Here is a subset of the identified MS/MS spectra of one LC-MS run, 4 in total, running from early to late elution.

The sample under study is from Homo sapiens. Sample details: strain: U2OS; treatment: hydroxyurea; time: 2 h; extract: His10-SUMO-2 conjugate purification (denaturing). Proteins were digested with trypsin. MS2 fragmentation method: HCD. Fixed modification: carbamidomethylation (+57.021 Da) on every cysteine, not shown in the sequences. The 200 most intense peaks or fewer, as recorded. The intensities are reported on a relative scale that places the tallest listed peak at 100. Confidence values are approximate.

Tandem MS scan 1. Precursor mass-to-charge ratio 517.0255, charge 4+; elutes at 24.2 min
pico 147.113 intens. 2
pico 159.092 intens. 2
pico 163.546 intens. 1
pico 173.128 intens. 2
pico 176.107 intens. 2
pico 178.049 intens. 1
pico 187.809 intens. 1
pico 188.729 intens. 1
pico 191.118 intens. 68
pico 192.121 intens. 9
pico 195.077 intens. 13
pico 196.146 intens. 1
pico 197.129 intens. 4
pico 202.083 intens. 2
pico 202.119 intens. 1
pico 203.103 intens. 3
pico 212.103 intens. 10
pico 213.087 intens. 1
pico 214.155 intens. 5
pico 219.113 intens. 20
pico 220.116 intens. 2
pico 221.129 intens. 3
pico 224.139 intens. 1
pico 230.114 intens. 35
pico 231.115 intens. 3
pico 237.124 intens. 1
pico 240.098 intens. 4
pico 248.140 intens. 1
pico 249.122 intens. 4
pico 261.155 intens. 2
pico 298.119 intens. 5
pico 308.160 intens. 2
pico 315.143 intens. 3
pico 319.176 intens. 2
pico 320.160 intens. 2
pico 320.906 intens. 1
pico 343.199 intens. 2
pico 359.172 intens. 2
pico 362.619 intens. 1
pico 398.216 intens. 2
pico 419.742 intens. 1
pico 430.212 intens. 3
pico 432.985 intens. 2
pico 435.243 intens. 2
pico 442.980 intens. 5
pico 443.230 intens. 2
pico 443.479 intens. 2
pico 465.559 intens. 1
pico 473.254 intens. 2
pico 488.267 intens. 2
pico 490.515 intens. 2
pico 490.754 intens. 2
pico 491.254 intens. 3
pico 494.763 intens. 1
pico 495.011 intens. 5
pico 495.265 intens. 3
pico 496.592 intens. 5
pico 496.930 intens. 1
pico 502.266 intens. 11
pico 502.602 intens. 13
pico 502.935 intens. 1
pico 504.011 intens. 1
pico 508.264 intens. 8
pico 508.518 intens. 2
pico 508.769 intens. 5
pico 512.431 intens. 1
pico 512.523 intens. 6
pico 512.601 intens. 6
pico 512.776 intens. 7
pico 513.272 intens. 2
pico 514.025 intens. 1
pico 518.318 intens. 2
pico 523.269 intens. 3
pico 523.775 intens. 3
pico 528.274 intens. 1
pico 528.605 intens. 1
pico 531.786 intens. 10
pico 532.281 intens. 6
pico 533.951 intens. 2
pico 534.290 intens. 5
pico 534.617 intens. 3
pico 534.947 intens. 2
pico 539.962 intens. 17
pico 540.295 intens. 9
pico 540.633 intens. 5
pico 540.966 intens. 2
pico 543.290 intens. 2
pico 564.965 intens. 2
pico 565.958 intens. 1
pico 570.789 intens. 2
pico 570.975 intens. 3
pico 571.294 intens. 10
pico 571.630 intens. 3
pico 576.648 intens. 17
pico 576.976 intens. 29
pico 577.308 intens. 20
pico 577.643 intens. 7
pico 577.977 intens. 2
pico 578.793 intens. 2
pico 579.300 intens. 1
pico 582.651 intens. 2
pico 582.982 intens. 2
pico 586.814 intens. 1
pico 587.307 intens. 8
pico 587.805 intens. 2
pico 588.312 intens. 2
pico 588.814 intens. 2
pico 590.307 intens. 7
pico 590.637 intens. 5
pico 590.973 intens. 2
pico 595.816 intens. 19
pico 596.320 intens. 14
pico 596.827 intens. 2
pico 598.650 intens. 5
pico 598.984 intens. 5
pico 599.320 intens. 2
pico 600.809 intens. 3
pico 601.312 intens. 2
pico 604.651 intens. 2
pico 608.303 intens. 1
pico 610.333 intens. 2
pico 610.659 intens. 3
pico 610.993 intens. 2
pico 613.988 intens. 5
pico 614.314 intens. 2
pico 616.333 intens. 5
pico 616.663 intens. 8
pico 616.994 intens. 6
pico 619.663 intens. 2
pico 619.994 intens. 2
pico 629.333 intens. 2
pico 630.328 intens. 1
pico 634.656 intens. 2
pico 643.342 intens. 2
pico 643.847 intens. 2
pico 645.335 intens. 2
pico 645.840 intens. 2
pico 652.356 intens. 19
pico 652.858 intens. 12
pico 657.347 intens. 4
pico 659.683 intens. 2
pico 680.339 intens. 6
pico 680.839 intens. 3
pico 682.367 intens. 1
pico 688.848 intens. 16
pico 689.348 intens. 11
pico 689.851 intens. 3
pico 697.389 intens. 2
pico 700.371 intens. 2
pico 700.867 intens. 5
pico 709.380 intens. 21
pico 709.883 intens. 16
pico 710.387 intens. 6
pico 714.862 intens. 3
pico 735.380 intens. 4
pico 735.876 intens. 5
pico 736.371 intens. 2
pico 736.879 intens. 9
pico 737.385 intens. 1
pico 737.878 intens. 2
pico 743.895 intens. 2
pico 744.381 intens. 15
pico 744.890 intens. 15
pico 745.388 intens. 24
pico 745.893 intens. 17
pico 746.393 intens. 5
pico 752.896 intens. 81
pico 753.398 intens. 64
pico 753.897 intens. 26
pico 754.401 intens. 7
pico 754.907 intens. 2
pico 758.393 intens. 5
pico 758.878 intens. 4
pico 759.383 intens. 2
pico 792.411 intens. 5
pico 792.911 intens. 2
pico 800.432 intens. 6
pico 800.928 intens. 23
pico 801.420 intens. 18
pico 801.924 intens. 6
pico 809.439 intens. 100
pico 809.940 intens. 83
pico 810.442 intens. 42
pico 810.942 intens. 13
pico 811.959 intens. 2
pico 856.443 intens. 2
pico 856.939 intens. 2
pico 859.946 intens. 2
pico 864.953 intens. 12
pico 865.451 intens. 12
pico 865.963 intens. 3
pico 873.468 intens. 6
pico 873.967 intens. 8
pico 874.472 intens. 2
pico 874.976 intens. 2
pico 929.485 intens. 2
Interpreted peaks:
m/z 147.11: y1+
m/z 191.12: a2+
m/z 192.12: a2+ isotope
m/z 202.08: internal SN
m/z 202.12: internal TQ-CO
m/z 212.10: internal TQ-H2O
m/z 219.11: b2+
m/z 220.12: b2+ isotope
m/z 221.13: internal FT-CO
m/z 230.11: internal TQ
m/z 231.12: internal FT-H2O
m/z 249.12: internal FT
m/z 261.16: y2+
m/z 320.16: b3+
m/z 343.20: internal TQL
m/z 398.22: y3+
m/z 419.74: y6++
m/z 430.21: b4-H2O+
m/z 435.24: y10+++
m/z 473.25: y11+++
m/z 488.27: y7++
m/z 502.27: y12+++
m/z 502.60: y12+++ isotope
m/z 502.94: y12+++ 2nd isotope
m/z 508.26: y4-H2O+
m/z 512.52: precursor-H2O++++
m/z 512.78: precursor-H2O++++ isotope
m/z 523.27: y8-NH3++
m/z 523.78: y8-NH3++ isotope
m/z 531.79: y8++
m/z 539.96: y13+++
m/z 540.30: y13+++ isotope
m/z 540.63: y13+++ 2nd isotope
m/z 540.97: y13+++ 3rd isotope
m/z 543.29: b5-H2O+
m/z 582.65: y14+++
m/z 582.98: y14+++ isotope
m/z 586.81: y9-H2O++
m/z 587.31: y9-NH3++
m/z 587.81: y9-NH3++ isotope
m/z 588.31: y9-NH3++ 2nd isotope
m/z 588.81: y9-NH3++ 3rd isotope
m/z 595.82: y9++
m/z 596.32: y9++ isotope
m/z 596.83: y9++ 2nd isotope
m/z 614.31: b11++
m/z 616.33: y15+++
m/z 616.66: y15+++ isotope
m/z 616.99: y15+++ 2nd isotope
m/z 630.33: b6-H2O+
m/z 643.85: y10-NH3++
m/z 652.36: y10++
m/z 652.86: y10++ isotope
m/z 700.37: y11-H2O++
m/z 700.87: y11-NH3++
m/z 709.38: y11++
m/z 709.88: y11++ isotope
m/z 710.39: y11++ 2nd isotope
m/z 743.90: y12-H2O++
m/z 752.90: y12++
m/z 753.40: y12++ isotope
m/z 753.90: y12++ 2nd isotope
m/z 754.40: y12++ 3rd isotope
m/z 800.43: y13-H2O++
m/z 800.93: y13-NH3++
m/z 809.44: y13++
m/z 809.94: y13++ isotope
m/z 810.44: y13++ 2nd isotope
m/z 810.94: y13++ 3rd isotope
m/z 864.95: y14-NH3++
m/z 865.45: y14-NH3++ isotope
m/z 873.47: y14++
m/z 873.97: y14++ isotope
m/z 874.47: y14++ 2nd isotope
m/z 874.98: y14++ 3rd isotope
Top hit: AFTQLSNLQSHRRQHNK (confidence 99%)
Formula: C87H141N33O26
Calculated monoisotopic mass: 2064.0726 Da
Explained intensity: 65%
Backbone bonds with an ion: 13 of 16

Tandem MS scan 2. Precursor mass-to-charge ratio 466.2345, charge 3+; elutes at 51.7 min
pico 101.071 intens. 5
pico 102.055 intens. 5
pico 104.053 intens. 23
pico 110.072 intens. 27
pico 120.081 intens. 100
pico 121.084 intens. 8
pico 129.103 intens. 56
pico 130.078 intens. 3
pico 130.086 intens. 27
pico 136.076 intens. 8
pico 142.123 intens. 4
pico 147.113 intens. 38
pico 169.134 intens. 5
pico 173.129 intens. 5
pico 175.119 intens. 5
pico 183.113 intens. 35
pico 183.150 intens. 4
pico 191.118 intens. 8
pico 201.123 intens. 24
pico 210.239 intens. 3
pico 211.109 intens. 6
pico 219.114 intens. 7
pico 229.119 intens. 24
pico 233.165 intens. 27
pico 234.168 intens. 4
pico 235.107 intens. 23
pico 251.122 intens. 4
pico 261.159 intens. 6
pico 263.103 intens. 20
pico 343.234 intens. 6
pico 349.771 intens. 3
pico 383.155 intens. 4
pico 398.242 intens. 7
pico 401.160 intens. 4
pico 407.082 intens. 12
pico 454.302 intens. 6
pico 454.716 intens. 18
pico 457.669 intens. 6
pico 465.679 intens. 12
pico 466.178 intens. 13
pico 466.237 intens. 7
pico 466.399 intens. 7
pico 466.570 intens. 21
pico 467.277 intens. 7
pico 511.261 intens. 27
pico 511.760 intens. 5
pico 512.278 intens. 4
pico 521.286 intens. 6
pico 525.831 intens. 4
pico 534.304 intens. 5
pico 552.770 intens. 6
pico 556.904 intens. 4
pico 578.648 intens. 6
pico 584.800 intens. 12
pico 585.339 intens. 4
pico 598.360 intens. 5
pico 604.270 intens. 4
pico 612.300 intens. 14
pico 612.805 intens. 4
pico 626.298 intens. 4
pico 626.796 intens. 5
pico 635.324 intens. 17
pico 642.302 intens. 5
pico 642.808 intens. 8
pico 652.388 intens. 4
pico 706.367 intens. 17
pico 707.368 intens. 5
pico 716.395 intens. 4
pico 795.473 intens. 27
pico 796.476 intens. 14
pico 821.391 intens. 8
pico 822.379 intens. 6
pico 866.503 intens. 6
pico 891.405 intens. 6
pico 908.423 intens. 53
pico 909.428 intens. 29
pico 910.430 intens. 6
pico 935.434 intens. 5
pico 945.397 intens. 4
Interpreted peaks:
m/z 104.05: imm M
m/z 120.08: imm F
m/z 121.08: imm F isotope
m/z 129.10: y1-H2O+
m/z 130.09: y1-NH3+
m/z 147.11: y1+
m/z 201.12: a2+
m/z 211.11: b2-H2O+
m/z 229.12: b2+
m/z 233.17: internal FL-CO
m/z 234.17: internal FL-CO isotope
m/z 235.11: internal DF-CO
m/z 261.16: internal FL
m/z 263.10: internal DF
m/z 454.72: y8++
m/z 466.24: precursor+++
m/z 511.26: y9++
m/z 511.76: y9++ isotope
m/z 521.29: y4+
m/z 584.80: y10++
m/z 635.32: y5+
m/z 642.30: y11++
m/z 706.37: y6+
m/z 707.37: y6+ isotope
m/z 821.39: y7+
m/z 891.41: y8-NH3+
m/z 908.42: y8+
m/z 909.43: y8+ isotope
m/z 910.43: y8+ 2nd isotope
Top hit: LDFLSDANSRMK (confidence 99%)
Formula: C59H97N17O20S
Calculated monoisotopic mass: 1395.6816 Da
Explained intensity: 61%
Backbone bonds with an ion: 9 of 11

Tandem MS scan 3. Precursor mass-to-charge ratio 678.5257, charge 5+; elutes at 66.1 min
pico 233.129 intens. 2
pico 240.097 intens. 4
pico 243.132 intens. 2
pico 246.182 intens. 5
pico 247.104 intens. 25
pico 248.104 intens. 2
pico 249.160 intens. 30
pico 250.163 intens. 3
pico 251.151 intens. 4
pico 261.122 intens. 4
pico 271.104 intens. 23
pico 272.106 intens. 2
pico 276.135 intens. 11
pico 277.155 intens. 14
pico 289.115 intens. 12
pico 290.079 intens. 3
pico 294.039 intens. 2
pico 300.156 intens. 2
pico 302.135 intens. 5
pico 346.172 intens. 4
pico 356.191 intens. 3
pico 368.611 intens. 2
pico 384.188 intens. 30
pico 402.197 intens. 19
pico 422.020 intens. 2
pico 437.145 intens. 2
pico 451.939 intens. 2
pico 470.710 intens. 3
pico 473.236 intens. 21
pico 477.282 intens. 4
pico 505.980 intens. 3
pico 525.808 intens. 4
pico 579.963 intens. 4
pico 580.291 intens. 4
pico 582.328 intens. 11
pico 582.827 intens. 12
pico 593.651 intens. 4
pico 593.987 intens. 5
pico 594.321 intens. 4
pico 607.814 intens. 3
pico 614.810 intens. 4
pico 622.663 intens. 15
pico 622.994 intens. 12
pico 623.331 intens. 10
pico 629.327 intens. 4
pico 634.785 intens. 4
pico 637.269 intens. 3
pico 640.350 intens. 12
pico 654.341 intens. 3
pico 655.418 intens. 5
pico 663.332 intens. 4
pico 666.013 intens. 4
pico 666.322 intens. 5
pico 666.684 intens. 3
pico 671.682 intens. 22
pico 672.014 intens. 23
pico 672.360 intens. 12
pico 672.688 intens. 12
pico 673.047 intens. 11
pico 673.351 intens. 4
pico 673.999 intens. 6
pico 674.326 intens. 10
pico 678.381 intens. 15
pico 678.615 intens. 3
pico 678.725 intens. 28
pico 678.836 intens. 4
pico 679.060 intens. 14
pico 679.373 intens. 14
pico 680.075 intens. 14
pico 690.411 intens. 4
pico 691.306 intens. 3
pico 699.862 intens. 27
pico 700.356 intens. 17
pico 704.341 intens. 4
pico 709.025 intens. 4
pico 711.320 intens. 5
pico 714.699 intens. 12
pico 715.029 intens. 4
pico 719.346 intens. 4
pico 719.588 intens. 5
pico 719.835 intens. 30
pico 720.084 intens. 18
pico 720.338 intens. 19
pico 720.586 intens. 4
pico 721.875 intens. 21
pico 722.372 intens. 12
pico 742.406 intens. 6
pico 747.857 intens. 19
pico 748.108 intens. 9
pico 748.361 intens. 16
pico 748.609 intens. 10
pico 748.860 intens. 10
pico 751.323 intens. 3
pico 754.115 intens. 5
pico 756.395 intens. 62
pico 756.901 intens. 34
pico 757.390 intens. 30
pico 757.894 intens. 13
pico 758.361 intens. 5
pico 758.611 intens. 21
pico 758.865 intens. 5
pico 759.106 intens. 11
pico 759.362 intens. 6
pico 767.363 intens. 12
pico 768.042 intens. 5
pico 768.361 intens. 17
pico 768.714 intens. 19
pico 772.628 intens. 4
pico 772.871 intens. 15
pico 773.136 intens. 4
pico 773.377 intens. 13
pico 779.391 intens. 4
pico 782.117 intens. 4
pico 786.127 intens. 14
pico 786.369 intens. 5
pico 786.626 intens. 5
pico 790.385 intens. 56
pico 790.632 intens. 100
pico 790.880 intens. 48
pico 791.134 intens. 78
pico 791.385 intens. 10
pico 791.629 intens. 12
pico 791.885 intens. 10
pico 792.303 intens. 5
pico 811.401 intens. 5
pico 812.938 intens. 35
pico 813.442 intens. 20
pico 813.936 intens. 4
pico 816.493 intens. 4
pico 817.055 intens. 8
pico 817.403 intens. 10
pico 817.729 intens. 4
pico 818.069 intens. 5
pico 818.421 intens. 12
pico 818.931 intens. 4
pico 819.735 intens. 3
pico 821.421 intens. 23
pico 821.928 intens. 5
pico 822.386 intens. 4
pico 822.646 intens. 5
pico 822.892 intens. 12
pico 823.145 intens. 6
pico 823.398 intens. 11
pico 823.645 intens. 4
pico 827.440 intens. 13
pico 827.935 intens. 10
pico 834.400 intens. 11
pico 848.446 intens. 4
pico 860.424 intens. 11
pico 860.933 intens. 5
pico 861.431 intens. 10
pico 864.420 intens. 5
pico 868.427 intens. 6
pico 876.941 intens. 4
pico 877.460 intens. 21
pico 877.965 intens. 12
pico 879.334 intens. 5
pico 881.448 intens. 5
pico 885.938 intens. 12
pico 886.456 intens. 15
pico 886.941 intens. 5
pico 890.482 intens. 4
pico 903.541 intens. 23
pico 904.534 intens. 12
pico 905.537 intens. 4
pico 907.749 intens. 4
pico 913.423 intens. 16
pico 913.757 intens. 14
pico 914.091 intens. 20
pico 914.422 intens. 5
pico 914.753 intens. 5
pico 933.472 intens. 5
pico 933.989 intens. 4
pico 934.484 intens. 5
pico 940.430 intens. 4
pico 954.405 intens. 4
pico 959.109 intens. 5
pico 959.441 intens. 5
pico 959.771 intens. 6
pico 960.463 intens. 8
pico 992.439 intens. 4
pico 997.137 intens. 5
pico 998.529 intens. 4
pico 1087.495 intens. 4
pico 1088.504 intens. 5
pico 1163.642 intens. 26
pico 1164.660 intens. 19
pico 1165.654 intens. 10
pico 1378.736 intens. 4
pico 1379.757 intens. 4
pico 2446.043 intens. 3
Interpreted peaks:
m/z 302.14: b3+
m/z 470.71: b8++
m/z 593.65: y14+++
m/z 593.99: y14+++ isotope
m/z 594.32: y14+++ 2nd isotope
m/z 622.66: y15+++
m/z 622.99: y15+++ isotope
m/z 623.33: y15+++ 2nd isotope
m/z 671.68: y16+++
m/z 672.01: y16+++ isotope
m/z 714.70: y17+++
m/z 715.03: y17+++ isotope
m/z 768.04: y18+++
m/z 913.42: y21+++
m/z 913.76: y21+++ isotope
m/z 914.09: y21+++ 2nd isotope
m/z 914.42: y21+++ 3rd isotope
m/z 959.11: y22+++
m/z 959.44: y22+++ isotope
m/z 959.77: y22+++ 2nd isotope
m/z 1087.50: b9+
m/z 1088.50: b9+ isotope
Top hit: TEAVLHCEFCEFSSGYIQSIRRHYRDK (confidence 90%)
Formula: C147H222N44O45S2
Calculated monoisotopic mass: 3387.5877 Da
Explained intensity: 10%
Backbone bonds with an ion: 9 of 26

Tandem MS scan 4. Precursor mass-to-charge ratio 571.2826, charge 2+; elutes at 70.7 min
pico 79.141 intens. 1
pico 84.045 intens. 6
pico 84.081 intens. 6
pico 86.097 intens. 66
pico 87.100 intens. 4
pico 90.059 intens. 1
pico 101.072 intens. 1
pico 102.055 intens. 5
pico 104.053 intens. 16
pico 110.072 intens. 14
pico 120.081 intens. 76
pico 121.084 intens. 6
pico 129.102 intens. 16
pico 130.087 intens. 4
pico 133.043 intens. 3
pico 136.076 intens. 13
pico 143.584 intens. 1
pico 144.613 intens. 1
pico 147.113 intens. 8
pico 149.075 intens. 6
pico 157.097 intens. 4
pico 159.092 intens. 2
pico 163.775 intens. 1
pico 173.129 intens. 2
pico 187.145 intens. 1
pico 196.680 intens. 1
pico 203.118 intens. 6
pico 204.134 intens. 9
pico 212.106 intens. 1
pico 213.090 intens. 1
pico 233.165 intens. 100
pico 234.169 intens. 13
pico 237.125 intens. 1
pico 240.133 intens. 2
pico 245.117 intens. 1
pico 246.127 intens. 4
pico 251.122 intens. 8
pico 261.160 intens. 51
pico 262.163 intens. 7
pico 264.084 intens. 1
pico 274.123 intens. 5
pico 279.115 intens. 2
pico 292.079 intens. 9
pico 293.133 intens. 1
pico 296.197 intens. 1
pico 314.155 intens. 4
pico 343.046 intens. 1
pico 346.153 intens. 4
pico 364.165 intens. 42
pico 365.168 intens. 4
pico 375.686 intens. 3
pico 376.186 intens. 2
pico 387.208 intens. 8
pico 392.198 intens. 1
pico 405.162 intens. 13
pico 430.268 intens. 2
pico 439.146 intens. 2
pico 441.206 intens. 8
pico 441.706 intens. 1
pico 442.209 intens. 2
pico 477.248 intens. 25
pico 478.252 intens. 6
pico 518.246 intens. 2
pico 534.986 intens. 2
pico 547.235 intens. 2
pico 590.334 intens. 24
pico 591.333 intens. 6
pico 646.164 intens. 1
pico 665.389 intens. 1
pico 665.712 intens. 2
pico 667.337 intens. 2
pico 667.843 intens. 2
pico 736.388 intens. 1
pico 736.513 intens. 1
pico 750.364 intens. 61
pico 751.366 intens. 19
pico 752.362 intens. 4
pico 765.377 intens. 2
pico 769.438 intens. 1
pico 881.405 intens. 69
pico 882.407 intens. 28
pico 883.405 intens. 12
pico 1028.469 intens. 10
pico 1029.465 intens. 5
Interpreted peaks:
m/z 84.08: imm K-NH3
m/z 86.10: imm L/I
m/z 87.10: imm L/I isotope
m/z 104.05: imm M
m/z 120.08: imm F
m/z 121.08: imm F isotope
m/z 129.10: y1-H2O+
m/z 130.09: y1-NH3+
m/z 133.04: imm C(cam)
m/z 147.11: y1+
m/z 204.13: y2+
m/z 233.17: a2+
m/z 234.17: a2+ isotope
m/z 246.13: internal CL-CO
m/z 251.12: internal FM-CO
m/z 261.16: b2+
m/z 262.16: b2+ isotope
m/z 264.08: internal MC-CO
m/z 274.12: internal CL
m/z 279.12: internal FM
m/z 292.08: internal MC
m/z 346.15: y3-H2O+
m/z 364.17: y3+
m/z 365.17: y3+ isotope
m/z 375.69: y6++
m/z 376.19: y6++ isotope
m/z 387.21: internal CLL
m/z 392.20: b3+
m/z 405.16: internal MCL
m/z 439.15: internal FMC
m/z 441.21: y7++
m/z 441.71: y7++ isotope
m/z 477.25: y4+
m/z 478.25: y4+ isotope
m/z 518.25: internal MCLL
m/z 547.24: internal CLLC
m/z 590.33: y5+
m/z 591.33: y5+ isotope
m/z 750.36: y6+
m/z 751.37: y6+ isotope
m/z 881.41: y7+
m/z 882.41: y7+ isotope
m/z 883.41: y7+ 2nd isotope
m/z 1028.47: y8+
m/z 1029.47: y8+ isotope
Top hit: LFMCLLCGK (confidence 99%)
Formula: C50H84N12O12S3
Calculated monoisotopic mass: 1140.5494 Da
Explained intensity: 88%
Backbone bonds with an ion: 8 of 8